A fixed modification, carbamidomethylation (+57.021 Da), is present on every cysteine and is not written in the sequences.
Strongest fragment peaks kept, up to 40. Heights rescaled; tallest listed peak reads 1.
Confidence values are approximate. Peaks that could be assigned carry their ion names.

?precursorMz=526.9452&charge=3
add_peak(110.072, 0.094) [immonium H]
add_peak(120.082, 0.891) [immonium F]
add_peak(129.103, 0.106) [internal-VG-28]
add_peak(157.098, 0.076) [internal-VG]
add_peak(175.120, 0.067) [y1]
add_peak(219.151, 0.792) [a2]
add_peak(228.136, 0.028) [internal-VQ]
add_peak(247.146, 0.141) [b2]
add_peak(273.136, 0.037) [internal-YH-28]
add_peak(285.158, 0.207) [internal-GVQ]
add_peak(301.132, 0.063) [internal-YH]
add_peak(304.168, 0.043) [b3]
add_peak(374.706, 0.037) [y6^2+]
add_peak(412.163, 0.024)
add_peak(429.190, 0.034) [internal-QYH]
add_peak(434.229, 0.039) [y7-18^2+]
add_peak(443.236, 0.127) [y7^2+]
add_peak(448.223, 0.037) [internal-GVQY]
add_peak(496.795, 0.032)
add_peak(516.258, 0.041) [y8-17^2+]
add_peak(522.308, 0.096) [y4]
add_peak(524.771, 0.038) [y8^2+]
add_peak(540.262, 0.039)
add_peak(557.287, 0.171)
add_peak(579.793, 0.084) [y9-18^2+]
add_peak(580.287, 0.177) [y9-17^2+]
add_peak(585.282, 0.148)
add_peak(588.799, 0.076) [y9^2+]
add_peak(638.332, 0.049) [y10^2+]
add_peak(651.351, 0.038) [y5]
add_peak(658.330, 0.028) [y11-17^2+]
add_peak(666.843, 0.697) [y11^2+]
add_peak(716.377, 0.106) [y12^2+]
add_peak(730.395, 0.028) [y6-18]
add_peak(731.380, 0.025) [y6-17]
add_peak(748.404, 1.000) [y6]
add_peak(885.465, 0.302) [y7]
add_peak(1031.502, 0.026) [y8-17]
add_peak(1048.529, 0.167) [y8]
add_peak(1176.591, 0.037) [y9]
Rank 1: FVGVQYHPEFLSR
How sure: 0.99
Mods: none | Chemical formula: C75H107N19O19 | Monoisotopic mass: 1577.7991 Da | Backbone bonds with an ion: 10 of 12 | Protein match: CTP synthase 1 (CTPS1, P17812) | Order not fixed by the main ion series: F10-S12

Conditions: Organism of origin: Homo sapiens. The experiment used HCD for fragmentation.